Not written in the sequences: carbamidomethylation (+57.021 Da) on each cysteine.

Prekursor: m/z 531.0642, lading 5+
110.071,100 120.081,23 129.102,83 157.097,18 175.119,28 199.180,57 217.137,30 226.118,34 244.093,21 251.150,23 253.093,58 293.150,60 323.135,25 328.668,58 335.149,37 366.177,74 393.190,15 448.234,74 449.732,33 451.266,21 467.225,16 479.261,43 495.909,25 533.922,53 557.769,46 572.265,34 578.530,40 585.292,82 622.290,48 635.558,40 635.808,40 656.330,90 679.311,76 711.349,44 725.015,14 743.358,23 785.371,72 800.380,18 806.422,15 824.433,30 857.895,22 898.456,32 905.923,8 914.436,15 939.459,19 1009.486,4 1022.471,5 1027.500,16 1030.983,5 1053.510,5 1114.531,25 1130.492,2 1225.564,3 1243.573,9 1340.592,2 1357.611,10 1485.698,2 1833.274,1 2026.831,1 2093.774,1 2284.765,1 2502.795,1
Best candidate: ILDHLTMIDNKNESELEAHLCR [0.99]
Mods: only the fixed ones; Calculated monoisotopic mass: 2650.2843 Da; Intensity explained: 78%; Bonds covered: 16 of 21; Observed mass: 2650.285 Da; Order taken from the database: I1-H4, L5-M7
Assignments: 110.071: immonium H, 175.119: y1, 199.180: a2, 244.093: int NE, 251.150: int HL, 253.093: int DH, 293.150: y4^2+, 328.668: y5^2+, 335.149: y2, 366.177: int LDH, 393.190: y6^2+, 448.234: y3, 449.732: y7^2+, 451.266: a4, 467.225: int DHLT, 479.261: b4, 495.909: y12^3+, 533.922: y13^3+, 557.769: y9^2+, 572.265: y14^3+, 585.292: y4, 622.290: y10^2+, 656.330: y5, 679.311: y11^2+, 725.015: y18^3+, 743.358: y12^2+, 785.371: y6, 800.380: y13^2+, 806.422: b7-18, 824.433: b7, 857.895: y14^2+, 898.456: y7, 905.923: y15-17^2+, 914.436: y15^2+, 1009.486: y8-18, 1027.500: y8, 1114.531: y9, 1225.564: y10-18, 1243.573: y10, 1340.592: y11-17, 1357.611: y11, 1485.698: y12

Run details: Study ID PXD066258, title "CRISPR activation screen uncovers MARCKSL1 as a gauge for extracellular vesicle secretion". Origin (species): Homo sapiens. The study asks how cells balance plasma membrane budding and late endosome fusion in extracellular vesicle release, following up a CRISPRa screen that identified MARCKSL1 as a regulator of CD63 surface display. These runs are gel bands from TurboID proximity biotinylation pull-downs used to find MARCKSL1 interaction partners in human cells. The proteins had been digested by trypsin. Fragmentation mode: HCD.